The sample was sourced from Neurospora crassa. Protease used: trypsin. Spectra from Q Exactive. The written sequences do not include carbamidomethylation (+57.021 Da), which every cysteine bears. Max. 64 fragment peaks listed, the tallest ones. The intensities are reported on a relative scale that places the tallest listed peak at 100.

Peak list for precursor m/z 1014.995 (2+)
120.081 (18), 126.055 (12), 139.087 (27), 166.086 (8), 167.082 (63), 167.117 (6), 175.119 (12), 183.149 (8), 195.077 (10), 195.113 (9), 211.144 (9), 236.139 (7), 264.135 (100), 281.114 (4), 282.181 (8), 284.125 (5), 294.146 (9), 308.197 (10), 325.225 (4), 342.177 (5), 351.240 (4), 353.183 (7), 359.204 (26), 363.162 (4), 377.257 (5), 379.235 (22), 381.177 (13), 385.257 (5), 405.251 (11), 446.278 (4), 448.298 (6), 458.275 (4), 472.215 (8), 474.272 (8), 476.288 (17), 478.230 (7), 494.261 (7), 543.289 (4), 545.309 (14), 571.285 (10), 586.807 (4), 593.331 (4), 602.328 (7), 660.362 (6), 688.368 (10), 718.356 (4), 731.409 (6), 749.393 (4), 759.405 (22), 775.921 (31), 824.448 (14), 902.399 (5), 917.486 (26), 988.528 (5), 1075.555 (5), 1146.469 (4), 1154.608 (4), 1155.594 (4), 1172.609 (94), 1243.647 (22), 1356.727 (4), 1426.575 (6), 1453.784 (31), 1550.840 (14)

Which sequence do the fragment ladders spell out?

The neutral mass is 2027.975 Da for the 2+ precursor at m/z 1014.995.

In the y series, reading runs from the C-terminus and begins at water plus a proton (19.018):
y1 175.119: +156.101 = R
y3 359.204: +184.085 = perhaps P + S (order unknown)
y4 458.275: +99.071 = V
y5 545.309: +87.034 = S
y6 602.328: +57.019 = G
y7 749.393: +147.065 = F
y9 917.486: +168.093 = perhaps A + P (order unknown)
y10 988.528: +71.042 = A
y11 1075.555: +87.027 = S
y12 1172.609: +97.054 = P
y13 1243.647: +71.038 = A
y14 1356.727: +113.080 = L/I
y15 1453.784: +97.057 = P
y16 1550.840: +97.056 = P
MH+ minus the last y ion: 478.14 = an unassigned stretch

Result: <478.14>PPLAPSA<168.093>FGSV<184.085>R, incomplete where a mass is shown. Read L as L or I.

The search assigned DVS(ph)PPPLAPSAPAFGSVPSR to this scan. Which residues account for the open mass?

478.14: DVS(ph)P, 478.146 by calculation
168.093: PA, 168.090 by calculation
184.085: PS, 184.085 by calculation
Peptide mass: 2027.972 Da (calculated).

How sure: 0.99
Identified fragments: immonium F (120.081); PP-CO internal (167.117); y1 (175.119); PL-CO internal (183.149); PP internal (195.113); PL internal (211.144); PLA internal (282.181); b3-H3PO4 (284.125); PPL internal (308.197); y3-NH3 (342.177); PSAP internal (353.183); y3 (359.204); PPLA internal (379.235); b4-H3PO4 (381.177); PPPL internal (405.251); y4 (458.275); PPPLA internal (476.288); b5-H3PO4 (478.230); y5 (545.309); PSAPAF internal (571.285); y12++ (586.807); y6 (602.328); b7-H3PO4 (688.368); y7 (749.393); b8-H3PO4 (759.405); y16++ (775.921); y17++ (824.448); y9 (917.486); y10 (988.528); y11 (1075.555); y12-H2O (1154.608); y12-NH3 (1155.594); y12 (1172.609); y13 (1243.647); y14 (1356.727); y15 (1453.784); y16 (1550.840)